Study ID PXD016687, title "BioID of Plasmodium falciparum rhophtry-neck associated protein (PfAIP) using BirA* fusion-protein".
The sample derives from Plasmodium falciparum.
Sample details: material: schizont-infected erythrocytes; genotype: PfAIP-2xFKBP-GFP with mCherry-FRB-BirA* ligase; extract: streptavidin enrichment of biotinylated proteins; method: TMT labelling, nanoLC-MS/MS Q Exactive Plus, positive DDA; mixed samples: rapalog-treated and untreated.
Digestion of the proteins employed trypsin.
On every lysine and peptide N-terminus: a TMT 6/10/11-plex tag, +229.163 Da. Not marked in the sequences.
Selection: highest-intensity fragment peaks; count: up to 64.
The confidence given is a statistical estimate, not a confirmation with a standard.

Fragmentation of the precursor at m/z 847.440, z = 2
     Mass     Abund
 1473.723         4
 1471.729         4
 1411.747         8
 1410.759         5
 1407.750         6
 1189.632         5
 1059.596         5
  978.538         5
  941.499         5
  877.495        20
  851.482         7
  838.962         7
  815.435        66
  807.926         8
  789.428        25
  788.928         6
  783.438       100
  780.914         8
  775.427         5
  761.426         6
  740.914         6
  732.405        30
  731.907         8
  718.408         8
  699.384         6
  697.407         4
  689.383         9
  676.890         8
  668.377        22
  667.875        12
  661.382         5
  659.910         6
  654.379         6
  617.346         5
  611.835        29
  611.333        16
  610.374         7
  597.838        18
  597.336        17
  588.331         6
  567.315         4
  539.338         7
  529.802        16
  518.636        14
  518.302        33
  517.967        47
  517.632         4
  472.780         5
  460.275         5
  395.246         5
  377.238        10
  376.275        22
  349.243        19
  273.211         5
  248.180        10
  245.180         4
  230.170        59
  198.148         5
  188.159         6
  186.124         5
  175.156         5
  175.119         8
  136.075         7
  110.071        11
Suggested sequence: FM(+15.99)QTPM(+15.99)SAYK
Confidence: 90%
Runners-up: none found
Modifications: oxidation on M2 and oxidation on M6
Calculated monoisotopic mass: 1692.8621 Da
Explained intensity: 30%
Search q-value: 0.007
Measured neutral mass: 1692.865 Da
Order taken from the database: M2-T4, P5-M6
Peaks accounted for:
y1: 376.275
y2: 539.338
y3: 610.374
y4: 697.407
y6: 941.499
b1: 377.238
y6-CH4SO: 877.495
y7-CH4SO: 978.538
b2-CH4SO: 460.275
b3-CH4SO: 588.331
b4-CH4SO: 689.383
a1: 349.243
precursor-CH4SO 2+: 815.435
immonium Y: 136.075
cleaved tag: 230.170